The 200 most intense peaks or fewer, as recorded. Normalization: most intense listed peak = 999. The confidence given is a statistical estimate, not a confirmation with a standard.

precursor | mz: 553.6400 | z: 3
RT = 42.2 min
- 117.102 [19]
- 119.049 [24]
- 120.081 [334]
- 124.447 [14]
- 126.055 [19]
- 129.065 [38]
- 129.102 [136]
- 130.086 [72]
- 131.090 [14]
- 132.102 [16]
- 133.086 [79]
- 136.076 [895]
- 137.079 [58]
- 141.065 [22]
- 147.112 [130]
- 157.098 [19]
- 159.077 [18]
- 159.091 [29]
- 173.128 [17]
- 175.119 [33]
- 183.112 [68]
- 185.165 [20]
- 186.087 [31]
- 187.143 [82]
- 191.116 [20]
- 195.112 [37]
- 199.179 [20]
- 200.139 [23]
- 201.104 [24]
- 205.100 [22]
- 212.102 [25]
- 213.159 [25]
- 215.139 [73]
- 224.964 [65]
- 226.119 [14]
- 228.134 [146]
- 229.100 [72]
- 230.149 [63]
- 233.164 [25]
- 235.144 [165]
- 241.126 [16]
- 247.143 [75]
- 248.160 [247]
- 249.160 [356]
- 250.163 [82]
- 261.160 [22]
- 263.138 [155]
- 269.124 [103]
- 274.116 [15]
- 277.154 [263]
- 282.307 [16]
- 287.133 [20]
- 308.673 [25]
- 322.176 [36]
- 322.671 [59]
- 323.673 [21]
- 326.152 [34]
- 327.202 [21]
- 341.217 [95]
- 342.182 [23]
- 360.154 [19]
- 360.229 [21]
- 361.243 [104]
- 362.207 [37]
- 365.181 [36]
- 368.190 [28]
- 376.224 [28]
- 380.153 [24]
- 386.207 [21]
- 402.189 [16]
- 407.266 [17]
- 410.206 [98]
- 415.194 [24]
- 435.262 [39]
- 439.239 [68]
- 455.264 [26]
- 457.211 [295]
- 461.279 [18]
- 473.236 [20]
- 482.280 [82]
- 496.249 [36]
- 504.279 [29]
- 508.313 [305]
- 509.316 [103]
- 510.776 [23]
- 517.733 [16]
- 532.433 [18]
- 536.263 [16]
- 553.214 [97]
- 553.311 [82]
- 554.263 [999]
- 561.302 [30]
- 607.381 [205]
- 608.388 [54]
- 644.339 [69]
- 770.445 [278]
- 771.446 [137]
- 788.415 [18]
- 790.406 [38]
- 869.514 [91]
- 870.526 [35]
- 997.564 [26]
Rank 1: YLVQGTQVYVFLTK [probable, 90%]
Intensity explained: 65%
Protein match: Hemopexin (HPX, P02790)
Organism: Homo sapiens
Matched peaks: immonium F (120.081), y1-H2O (129.102), y1-NH3 (130.086), y1-NH3 13C (131.090), immonium Y (136.076), immonium Y 13C (137.079), internal-GT-H2O (141.065), y1 (147.112), internal-GT (159.077), internal-LV-CO (185.165), internal-QG (186.087), internal-LT-CO (187.143), internal-VQ-CO (200.139), internal-LV (213.159), internal-LT (215.139), internal-VQ (228.134), y2-H2O (230.149), internal-FL-CO (233.164), internal-VY-CO (235.144), internal-VF (247.143), y2 (248.160), a2 (249.160), a2 13C (250.163), internal-FL (261.160), internal-VY (263.138), internal-QGT-H2O (269.124), b2 (277.154), internal-QGT (287.133), internal-LVQ (341.217), internal-VFL (360.229), y3 (361.243), internal-VYV (362.207), b3 (376.224), internal-YVF (410.206), internal-QGTQ (415.194), y7^2 (435.262), b4 (504.279), y4 (508.313), y4 13C (509.316), b5 (561.302), y5 (607.381), y5 13C (608.388), b6-H2O (644.339), y6 (770.445), y6 13C (771.446), b7 (790.406), y7 (869.514), y7 13C (870.526), y8 (997.564)

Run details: The analysed material came from Homo sapiens. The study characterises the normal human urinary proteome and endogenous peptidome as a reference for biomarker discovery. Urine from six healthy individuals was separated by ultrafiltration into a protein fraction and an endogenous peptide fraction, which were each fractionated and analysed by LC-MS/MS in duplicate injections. The sample: material: urine; clinical group: healthy; extract: protein fraction (ultrafiltration retentate, digested); fraction: fraction 3-5; method: LC-MS/MS, Q Exactive. Precursor fragmentation: HCD.